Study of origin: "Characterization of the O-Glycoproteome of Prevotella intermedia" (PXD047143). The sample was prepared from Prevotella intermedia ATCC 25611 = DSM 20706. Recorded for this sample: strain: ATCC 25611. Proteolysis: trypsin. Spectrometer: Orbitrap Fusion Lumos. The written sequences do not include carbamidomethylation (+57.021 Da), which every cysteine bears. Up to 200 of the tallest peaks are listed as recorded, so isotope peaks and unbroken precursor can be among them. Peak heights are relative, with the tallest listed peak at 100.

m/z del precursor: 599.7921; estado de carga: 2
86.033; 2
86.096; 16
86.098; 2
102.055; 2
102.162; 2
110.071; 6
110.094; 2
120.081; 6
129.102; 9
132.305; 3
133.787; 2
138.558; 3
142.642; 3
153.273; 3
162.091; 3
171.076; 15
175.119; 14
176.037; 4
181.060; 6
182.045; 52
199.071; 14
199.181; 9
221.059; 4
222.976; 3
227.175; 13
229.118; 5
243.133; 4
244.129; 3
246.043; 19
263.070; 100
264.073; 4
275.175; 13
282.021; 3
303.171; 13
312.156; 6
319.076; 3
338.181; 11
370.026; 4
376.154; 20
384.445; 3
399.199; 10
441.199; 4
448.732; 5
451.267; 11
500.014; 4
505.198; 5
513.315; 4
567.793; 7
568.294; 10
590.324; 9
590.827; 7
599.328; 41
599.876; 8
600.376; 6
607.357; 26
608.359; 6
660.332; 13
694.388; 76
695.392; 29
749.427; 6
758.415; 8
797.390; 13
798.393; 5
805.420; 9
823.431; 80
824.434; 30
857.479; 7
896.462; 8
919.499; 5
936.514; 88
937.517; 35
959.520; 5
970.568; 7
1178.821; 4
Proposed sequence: DM(ox)LESGVIRY (0.99)
Share of listed intensity explained: 59% | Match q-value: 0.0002 | Organism: Prevotella intermedia | Measured neutral mass: 1197.570 Da | Termini: one end was not made by the enzyme
Explained peaks:
mz,ion
86.096,immonium L/I
102.055,immonium E
199.071,b2-CH4SO
243.133,LE internal
244.129,SGV internal
263.070,b2
264.073,b2 iso1
312.156,b3-CH4SO
338.181,y2
376.154,b3
441.199,b4-CH4SO
451.267,y3
505.198,b4
567.793,precursor-CH4SO^2
607.357,y5
608.359,y5 iso1
694.388,y6
695.392,y6 iso1
805.420,y7-H2O
823.431,y7
824.434,y7 iso1
936.514,y8
937.517,y8 iso1